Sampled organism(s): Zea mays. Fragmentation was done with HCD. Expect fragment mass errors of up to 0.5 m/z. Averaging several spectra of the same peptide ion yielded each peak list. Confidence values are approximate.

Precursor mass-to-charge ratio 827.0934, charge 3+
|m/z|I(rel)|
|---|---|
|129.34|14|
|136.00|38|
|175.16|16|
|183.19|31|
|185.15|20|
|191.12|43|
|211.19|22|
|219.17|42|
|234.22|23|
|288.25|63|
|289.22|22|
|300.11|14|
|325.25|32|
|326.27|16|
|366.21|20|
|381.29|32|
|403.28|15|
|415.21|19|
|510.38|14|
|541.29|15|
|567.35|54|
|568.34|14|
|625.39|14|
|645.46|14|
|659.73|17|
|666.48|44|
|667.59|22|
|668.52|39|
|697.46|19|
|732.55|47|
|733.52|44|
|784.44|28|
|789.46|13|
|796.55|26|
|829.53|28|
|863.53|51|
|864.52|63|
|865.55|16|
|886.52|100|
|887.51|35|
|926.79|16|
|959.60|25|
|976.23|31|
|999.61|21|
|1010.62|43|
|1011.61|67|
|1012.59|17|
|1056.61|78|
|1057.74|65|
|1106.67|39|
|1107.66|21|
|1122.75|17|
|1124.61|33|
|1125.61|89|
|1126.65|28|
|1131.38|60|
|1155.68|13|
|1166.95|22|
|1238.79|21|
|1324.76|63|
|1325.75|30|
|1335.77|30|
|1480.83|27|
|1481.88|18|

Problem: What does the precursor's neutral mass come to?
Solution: With 1.00728 as the proton mass, (m/z − 1.00728) × 3 = 2478.258 Da.

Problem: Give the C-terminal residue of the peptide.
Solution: It is lysine (K).

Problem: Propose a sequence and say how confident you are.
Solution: FAFYVRPGALSDVGLGYVGEFSK, probability 0.99

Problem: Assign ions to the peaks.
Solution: [(886.52, "y8"), (1056.61, "y10"), (1324.76, "b12"), (864.52, "b7-NH3"), (1131.38, "y21(2+)"), (567.35, "y5"), (863.53, "b7-H2O"), (666.48, "y6"), (191.12, "a2 or y3(2+)"), (219.17, "b2"), (136.00, "imm(Y)"), (887.51, "y8 isotope"), (381.29, "y3"), (976.23, "y19(2+)"), (1325.75, "b12 isotope"), (784.44, "b6"), (829.53, "y7"), (1480.83, "b14"), (234.22, "y2"), (667.59, "y6 isotope"), (1166.95, "y22(2+) or b22(2+)"), (999.61, "y9"), (366.21, "b3"), (415.21, "y7(2+)"), (1481.88, "b14 isotope"), (1122.75, "b10"), (926.79, "y18(2+)"), (865.55, "b7-NH3 isotope"), (510.38, "y4"), (568.34, "y5 isotope"), (1155.68, "y11")]

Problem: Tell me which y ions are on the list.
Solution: y2, y3, y4, y5, y6, y7, y8, y9, y10, y11, y18, y19 and y21.

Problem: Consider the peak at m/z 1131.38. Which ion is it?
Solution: m/z: 1131.38 | Ion: y21(2+) | Description: the last 21 residues (FYVRPGALSDVGLGYVGEFSK), charge 2+